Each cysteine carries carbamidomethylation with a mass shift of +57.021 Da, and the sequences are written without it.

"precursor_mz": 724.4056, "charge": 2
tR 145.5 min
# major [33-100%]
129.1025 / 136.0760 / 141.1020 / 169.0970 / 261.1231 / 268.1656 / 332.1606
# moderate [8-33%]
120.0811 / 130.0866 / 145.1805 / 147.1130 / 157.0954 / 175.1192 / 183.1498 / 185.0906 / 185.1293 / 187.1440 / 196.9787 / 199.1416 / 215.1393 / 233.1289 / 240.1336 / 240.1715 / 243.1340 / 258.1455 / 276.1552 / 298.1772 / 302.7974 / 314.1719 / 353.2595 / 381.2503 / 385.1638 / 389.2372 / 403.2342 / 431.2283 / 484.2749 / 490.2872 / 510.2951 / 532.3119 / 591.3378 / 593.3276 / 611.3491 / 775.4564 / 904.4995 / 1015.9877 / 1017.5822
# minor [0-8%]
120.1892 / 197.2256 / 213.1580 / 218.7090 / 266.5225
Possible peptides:
#1 YPAVIEAITTLEK (near certain)
Molecular formula: C67H110N14O21
Monoisotopic mass: 1446.7970 Da
Precursor mass error: -0.2 ppm
Matched intensity: 77%
Bond coverage: 10 of 12
Taxon: Proteus mirabilis
Measured neutral mass: 1446.797 Da
Order taken from the database: Y1-P2, A7-I8
Interpreted peaks: 147.1130: y1, 276.1552: y2, 389.2372: y3, 490.2872: y4, 591.3378: y5, 775.4564: y7, 904.4995: y8, 1017.5822: y9, 261.1231: b2, 332.1606: b3, 431.2283: b4, 129.1025: y1-H2O, 130.0866: y1-NH3, 258.1455: y2-H2O, 233.1289: a2, 403.2342: a4, 141.1020: internal-PA-CO, 169.0970: internal-PA, 185.1293: internal-AI, 187.1440: internal-IT-CO, 213.1580: internal-VI, 215.1393: internal-IT, 243.1340: internal-IE, 268.1656: internal-PAV, 314.1719: internal-IEA, 381.2503: internal-PAVI, 510.2951: internal-PAVIE, 136.0760: immonium Y

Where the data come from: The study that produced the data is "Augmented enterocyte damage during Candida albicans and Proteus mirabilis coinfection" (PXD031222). The study covers Candida albicans and Proteus mirabilis HI4320. The sample: strain: HI4320; medium: KBM cell culture medium; treatment: none (unconditioned medium); time: 5 h. Enzyme: trypsin. The instrument in this experiment was Q Exactive HF.